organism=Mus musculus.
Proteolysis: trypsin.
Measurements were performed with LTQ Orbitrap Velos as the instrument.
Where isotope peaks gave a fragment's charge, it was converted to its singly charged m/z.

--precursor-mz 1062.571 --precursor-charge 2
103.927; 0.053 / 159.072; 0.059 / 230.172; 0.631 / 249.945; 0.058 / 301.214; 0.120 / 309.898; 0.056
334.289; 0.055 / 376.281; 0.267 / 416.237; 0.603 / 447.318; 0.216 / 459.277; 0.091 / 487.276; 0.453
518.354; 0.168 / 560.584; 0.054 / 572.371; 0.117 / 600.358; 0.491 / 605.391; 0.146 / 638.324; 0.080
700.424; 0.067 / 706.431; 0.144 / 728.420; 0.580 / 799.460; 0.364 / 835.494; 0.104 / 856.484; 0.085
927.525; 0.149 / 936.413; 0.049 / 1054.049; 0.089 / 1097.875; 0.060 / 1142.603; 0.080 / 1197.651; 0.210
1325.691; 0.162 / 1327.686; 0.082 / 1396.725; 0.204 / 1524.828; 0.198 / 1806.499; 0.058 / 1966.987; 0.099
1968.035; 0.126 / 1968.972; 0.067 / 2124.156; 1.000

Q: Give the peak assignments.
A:
y1	376.281
y2	447.318
y3	518.354
y4	605.391
y5	706.431
y6	835.494
y9	1197.651
y11	1325.691
y12	1396.725
y13	1524.828
b1	301.214
b2	416.237
b3	487.276
b4	600.358
b5	728.420
b6	799.460
b7	856.484
b8	927.525
b10	1142.603
a3	459.277
a5	700.424
precursor-NH3++	1054.049
precursor	2124.156
intact tag	230.172

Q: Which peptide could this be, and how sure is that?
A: [TMT6plex]-ADALQAGASQFETSAAK[TMT6plex]
Probability correct: 0.99
Runners-up: -

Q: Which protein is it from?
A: Vesicle-associated membrane protein 2 (Vamp2, P63044), residues 67 to 83 (other genes whose proteins hold it: 1).